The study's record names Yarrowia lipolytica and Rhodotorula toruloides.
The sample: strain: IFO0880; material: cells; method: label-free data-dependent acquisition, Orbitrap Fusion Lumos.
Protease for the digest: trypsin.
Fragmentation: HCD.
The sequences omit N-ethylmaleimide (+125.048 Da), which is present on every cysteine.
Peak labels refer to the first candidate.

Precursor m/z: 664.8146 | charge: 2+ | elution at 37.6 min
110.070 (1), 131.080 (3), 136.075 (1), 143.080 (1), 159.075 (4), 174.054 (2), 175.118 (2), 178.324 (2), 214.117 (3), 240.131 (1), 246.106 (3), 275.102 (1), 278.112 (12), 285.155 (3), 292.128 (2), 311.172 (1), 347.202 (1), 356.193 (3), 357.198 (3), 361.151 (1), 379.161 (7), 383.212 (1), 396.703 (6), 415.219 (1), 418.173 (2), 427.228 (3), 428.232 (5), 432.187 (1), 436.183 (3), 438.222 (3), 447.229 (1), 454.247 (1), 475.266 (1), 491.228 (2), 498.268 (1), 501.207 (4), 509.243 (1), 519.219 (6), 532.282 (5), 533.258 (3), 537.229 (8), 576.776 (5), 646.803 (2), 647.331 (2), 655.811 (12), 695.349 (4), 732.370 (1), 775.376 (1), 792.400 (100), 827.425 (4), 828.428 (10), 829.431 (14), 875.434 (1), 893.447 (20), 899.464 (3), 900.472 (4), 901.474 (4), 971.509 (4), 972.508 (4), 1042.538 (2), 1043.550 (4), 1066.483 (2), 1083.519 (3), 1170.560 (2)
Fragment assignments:
- 175.12: y1
- 347.20: y3
- 475.27: y5
- 532.28: y6
- 695.35: y7
- 792.40: y8
- 396.70: y8 2+
- 893.45: y9
- 447.23: y9 2+
- 1083.52: y10
- 1170.56: y11
- 159.08: b2
- 246.11: b3
- 436.18: b4
- 537.23: b5
- 775.38: y8-NH3
- 875.43: y9-H2O
- 438.22: y9-H2O 2+
- 1066.48: y10-NH3
- 533.26: y10-H2O 2+
- 576.78: y11-H2O 2+
- 418.17: b4-H2O
- 519.22: b5-H2O
- 131.08: a2
- 655.81: parent-H2O 2+
- 278.11: int SW[Trp->Kynurenin]
- 292.13: int W[Trp->Kynurenin]T
- 361.15: int SW[Trp->Kynurenin]T-H2O
- 379.16: int SW[Trp->Kynurenin]T
- 136.08: imm Y
Rank 1: SASW[Trp->Kynurenin]TPYGGATAR (prob. 90%)
PTMs: oxidation to kynurenine on W4
Molecular formula: C57H85N17O20
Calculated mass: 1327.6157 Da
Error: -0.8 ppm
Protein match: BY PROTMAP: gi|472581777|gb|EMS19492.1| MFS transporter, sugar:H+ symporter [Rhodosporidium toruloides NP11] gi|647402513|emb|CDR48746.1| RHTO0S20e00496g1_1 [Rhodosporidium toruloides] (FGENESH: predicted gene_15.18, A0A0K3CUF1)
Residues: 533-545
Measured neutral mass: 1327.615 Da
Stretches of unproven order: S1-A2, G9-A10, T11-A12